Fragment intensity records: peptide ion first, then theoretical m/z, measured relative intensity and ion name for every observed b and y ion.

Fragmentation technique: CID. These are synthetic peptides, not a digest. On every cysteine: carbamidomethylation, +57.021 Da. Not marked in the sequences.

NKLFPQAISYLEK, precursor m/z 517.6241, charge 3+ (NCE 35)
1308.720/1 [y11]
1162.625/1 [b10]
1048.567/1 [y9]
951.515/2 [y8]
912.530/1 [b8]
823.456/67 [y7]
799.446/34 [b7]
752.419/76 [y6]
728.409/14 [b6]
702.880/12 [b12^2]
654.864/24 [y11^2]
639.335/100 [y5]
638.358/11 [b11^2]
600.350/4 [b5]
598.322/17 [y10^2]
552.303/26 [y4]
524.787/34 [y9^2]
503.298/70 [b4]
500.285/29 [b9^2]
476.261/1 [y8^2]
456.769/56 [b8^2]
412.232/18 [y7^2]
400.227/92 [b7^2]
389.239/13 [y3]
376.713/35 [y6^2]
364.708/70 [b6^2]
356.229/14 [b3]
320.171/1 [y5^2]
300.679/4 [b5^2]
276.155/5 [y2]
252.152/1 [b4^2]
243.145/12 [b2]
195.123/1 [y3^2]
147.113/1 [y1]

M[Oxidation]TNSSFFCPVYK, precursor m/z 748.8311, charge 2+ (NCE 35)
1350.549/11 [b11]
1349.620/3 [y11]
1248.572/20 [y10]
1187.486/11 [b10]
1134.529/19 [y9]
1088.418/4 [b9]
1047.497/22 [y8]
991.365/27 [b8]
960.465/24 [y7]
831.334/6 [b7]
813.396/38 [y6]
684.266/21 [b6]
666.328/45 [y5]
567.768/2 [y9^2]
537.197/3 [b5]
524.252/1 [y8^2]
506.297/100 [y4]
480.736/1 [y7^2]
450.165/6 [b4]
409.245/3 [y3]
407.202/7 [y6^2]
363.133/6 [b3]
310.176/20 [y2]
249.090/9 [b2]

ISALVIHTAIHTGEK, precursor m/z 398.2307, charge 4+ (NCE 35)
1019.625/1 [b10]
993.511/1 [y9]
906.541/1 [b9]
856.452/1 [y8]
835.504/1 [b8]
755.405/1 [y7]
738.912/1 [y14^2]
722.401/1 [b14^2]
695.396/1 [y13^2]
684.367/1 [y6]
659.878/13 [y12^2]
603.336/22 [y11^2]
597.397/1 [b6]
571.283/1 [y5]
553.801/6 [y10^2]
497.259/6 [y9^2]
492.944/100 [y14^3]
484.313/2 [b5]
481.937/2 [b14^3]
463.933/82 [y13^3]
453.774/1 [b9^2]
440.254/13 [y12^3]
438.922/1 [b13^3]
434.225/4 [y4]
428.730/2 [y8^2]
419.915/1 [b12^3]
418.255/1 [b8^2]
402.559/1 [y11^3]
386.233/2 [b11^3]
378.206/1 [y7^2]
369.537/1 [y10^3]
333.177/1 [y3]
331.842/1 [y9^3]
286.156/1 [y8^3]
286.145/1 [y5^2]
276.155/1 [y2]
272.160/3 [b3]
217.616/1 [y4^2]
201.123/9 [b2]
191.099/1 [y5^3]
167.092/1 [y3^2]
147.113/1 [y1]

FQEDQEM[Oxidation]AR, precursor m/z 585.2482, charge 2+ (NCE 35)
1022.421/1 [y8]
995.378/2 [b8]
924.340/2 [b7]
894.362/100 [y7]
777.305/3 [b6]
765.320/29 [y6]
650.293/14 [y5]
648.262/3 [b5]
522.234/12 [y4]
520.204/8 [b4]
511.714/8 [y8^2]
447.685/1 [y7^2]
405.177/11 [b3]
393.191/8 [y3]
383.163/1 [y6^2]
325.650/1 [y5^2]
276.134/30 [b2]
246.156/4 [y2]
175.119/1 [y1]

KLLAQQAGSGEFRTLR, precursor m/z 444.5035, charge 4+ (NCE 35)
954.537/1 [b10]
878.484/1 [y7]
810.483/1 [b8]
767.410/1 [y14^2]
753.462/1 [b7]
744.402/1 [b14^2]
710.868/1 [y13^2]
692.420/1 [y5]
682.425/6 [b6]
675.350/1 [y12^2]
611.320/22 [y11^2]
554.366/9 [b5]
549.637/1 [y15^3]
547.291/53 [y10^2]
545.352/1 [y4]
542.293/1 [b11^2]
534.298/1 [b15^3]
511.943/100 [y14^3]
511.773/100 [y9^2]
496.604/2 [b14^3]
483.262/8 [y8^2]
477.772/1 [b10^2]
474.248/8 [y13^3]
462.921/2 [b13^3]
450.569/1 [y12^3]
449.261/1 [b9^2]
439.746/3 [y7^2]
426.307/15 [b4]
411.235/1 [y6^2]
407.883/8 [y11^3]
405.745/2 [b8^2]
389.251/1 [y3]
377.235/34 [b7^2]
365.196/5 [y10^3]
355.270/9 [b3]
346.714/5 [y5^2]
341.716/16 [b6^2]
341.517/16 [y9^3]
322.510/2 [y8^3]
293.500/1 [y7^3]
288.203/1 [y2]
277.687/13 [b5^2]
274.492/1 [y6^3]
273.180/1 [y4^2]
242.186/1 [b2]
231.478/1 [y5^3]
195.129/1 [y3^2]
178.139/1 [b3^2]
175.119/3 [y1]